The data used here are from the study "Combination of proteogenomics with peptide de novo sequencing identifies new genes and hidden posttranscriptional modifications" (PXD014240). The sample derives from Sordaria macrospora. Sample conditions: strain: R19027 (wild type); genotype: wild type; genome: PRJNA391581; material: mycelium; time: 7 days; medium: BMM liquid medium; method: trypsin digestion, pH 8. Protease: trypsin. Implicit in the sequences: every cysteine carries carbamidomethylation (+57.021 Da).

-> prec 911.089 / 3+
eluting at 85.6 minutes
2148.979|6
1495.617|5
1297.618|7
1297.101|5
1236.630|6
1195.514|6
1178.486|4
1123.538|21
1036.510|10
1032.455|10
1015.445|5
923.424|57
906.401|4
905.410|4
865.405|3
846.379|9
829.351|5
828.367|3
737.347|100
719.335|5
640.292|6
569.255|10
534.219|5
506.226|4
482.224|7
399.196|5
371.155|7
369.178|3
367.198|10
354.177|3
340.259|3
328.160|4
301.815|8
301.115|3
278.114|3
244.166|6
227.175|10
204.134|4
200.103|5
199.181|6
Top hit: AGAQATTNMWYNGELSLWPASDYGK [99%]
PTMs: none
Monoisotopic mass: 2730.2384 Da
Protein match: SCP domain-containing protein (SMACR_05998, A0A8S8ZAJ6)
Location: 256-280
Species: Sordaria macrospora
Observed mass: 2730.245 Da
Order not shown by the fragments: A1-A3, T6-M9, N12-E14, G24-K25
Ion assignments:
737.347 → y7
923.424 → y8
1123.538 → y10
1036.510 → y9
1032.455 → b10
569.255 → y5
367.198 → y3
846.379 → b9
482.224 → y4
371.155 → internal PASD
640.292 → y6
1195.514 → b11
1236.630 → y11
200.103 → b3
829.351 → b9-NH3
399.196 → b5
534.219 → internal PASDY
1495.617 → b14
719.335 → y7-H2O
906.401 → y8-NH3
204.134 → y2
328.160 → b4
905.410 → precursor-NH3 3+
1178.486 → b11-NH3
828.367 → b9-H2O
278.114 → internal YN
301.115 → internal NGE
369.178 → y7 2+